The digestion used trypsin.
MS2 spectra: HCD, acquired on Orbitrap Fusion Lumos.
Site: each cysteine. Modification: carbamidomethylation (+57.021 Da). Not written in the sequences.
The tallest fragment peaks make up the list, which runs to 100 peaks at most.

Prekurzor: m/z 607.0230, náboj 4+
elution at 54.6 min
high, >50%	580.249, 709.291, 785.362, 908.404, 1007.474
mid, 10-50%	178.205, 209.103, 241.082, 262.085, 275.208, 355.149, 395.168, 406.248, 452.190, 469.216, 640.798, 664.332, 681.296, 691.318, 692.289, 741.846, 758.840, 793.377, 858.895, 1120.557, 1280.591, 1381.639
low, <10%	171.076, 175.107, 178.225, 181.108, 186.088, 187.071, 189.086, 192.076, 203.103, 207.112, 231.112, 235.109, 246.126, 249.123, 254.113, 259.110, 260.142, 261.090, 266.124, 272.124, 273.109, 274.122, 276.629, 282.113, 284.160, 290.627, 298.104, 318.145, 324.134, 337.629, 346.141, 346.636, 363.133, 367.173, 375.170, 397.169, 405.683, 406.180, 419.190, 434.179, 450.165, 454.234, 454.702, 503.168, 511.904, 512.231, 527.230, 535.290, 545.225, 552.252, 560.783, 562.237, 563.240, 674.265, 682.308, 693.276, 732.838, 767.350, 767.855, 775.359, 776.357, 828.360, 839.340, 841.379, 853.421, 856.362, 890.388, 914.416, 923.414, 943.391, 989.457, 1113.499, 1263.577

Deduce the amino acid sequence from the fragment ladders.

The 4+ precursor ion, m/z 607.0230, has neutral mass 2424.063 Da.

y series, C-terminal end first, starting from the mass of water plus a proton (19.018):
y2 275.208: +256.190 = a gap consistent with K + K
y3 406.248: +131.040 = M
y4 535.290: +129.042 = E
y5 664.332: +129.042 = E
y6 793.377: +129.045 = E
y7 908.404: +115.027 = D
y8 1007.474: +99.070 = V
y9 1120.557: +113.083 = L/I
y10 1280.591: +160.034 = C(+57.02)
y11 1381.639: +101.048 = T
Between the last y ion and the whole peptide (MH+): 1043.43 = a gap of unknown composition

b-ion ladder, read starting at the N-terminus, from a single proton (1.007):
b2 209.103: +208.096 = possibly A + H (order not shown)
b3 266.124: +57.021 = G
b4 395.168: +129.044 = E
b5 452.190: +57.022 = G
b6 580.249: +128.059 = Q
b7 709.291: +129.042 = E
b8 856.362: +147.071 = F
b9 943.391: +87.029 = S

Joining the ladders at b 943.391 and y 1381.639: 101.05 = T

Together the steps give [208.096]GEGQEFSTTCLVDEEEM[256.190], with each open stretch written as its mass. Leu and Ile weigh the same, so both are written L.

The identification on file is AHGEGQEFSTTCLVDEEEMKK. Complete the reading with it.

AH accounts for the 208.096 gap (calc. 208.096).
KK accounts for the 256.190 gap (calc. 256.190).
The peptide's calculated mass is 2424.057 Da.

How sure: confident
Peaks accounted for: 275.208 = y2 +KK, 406.248 = y3 +M, 535.290 = y4 +E, 664.332 = y5 +E, 793.377 = y6 +E, 908.404 = y7 +D, 454.702 = y7^2+, 1007.474 = y8 +V, 1120.557 = y9 +L, 560.783 = y9^2+, 1280.591 = y10 +C, 640.798 = y10^2+, 1381.639 = y11 +T, 691.318 = y11^2+, 741.846 = y12^2+ +T, 785.362 = y13^2+ +S, 858.895 = y14^2+ +F, 923.414 = y15^2+ +E, 209.103 = b2 +AH, 266.124 = b3 +G, 395.168 = b4 +E, 452.190 = b5 +G, 580.249 = b6 +Q, 290.627 = b6^2+, 709.291 = b7 +E, 355.149 = b7^2+, 856.362 = b8 +F, 943.391 = b9 +S, 775.359 = y6-H2O, 776.357 = y6-NH3, 890.388 = y7-H2O, 989.457 = y8-H2O, 732.838 = y12-H2O^2+, 914.416 = y15-H2O^2+, 434.179 = b5-H2O, 562.237 = b6-H2O, 282.113 = b6-NH3^2+, 346.141 = b7-H2O^2+, 346.636 = b7-NH3^2+, 839.340 = b8-NH3, 181.108 = a2, 367.173 = a4, 552.252 = a6, 681.296 = a7, 828.360 = a8, 171.076 = internal ST-H2O, 175.107 = internal TT-CO, 186.088 = internal GQ, 187.071 = internal GE, 189.086 = internal ST, 203.103 = internal TT, 207.112 = internal FS-CO, 235.109 = internal FS, 246.126 = internal CL-CO, 260.142 = internal MK, 261.090 = internal EM, 262.085 = internal TC, 274.122 = internal CL, 363.133 = internal TTC, 375.170 = internal TCL, 450.165 = internal STTC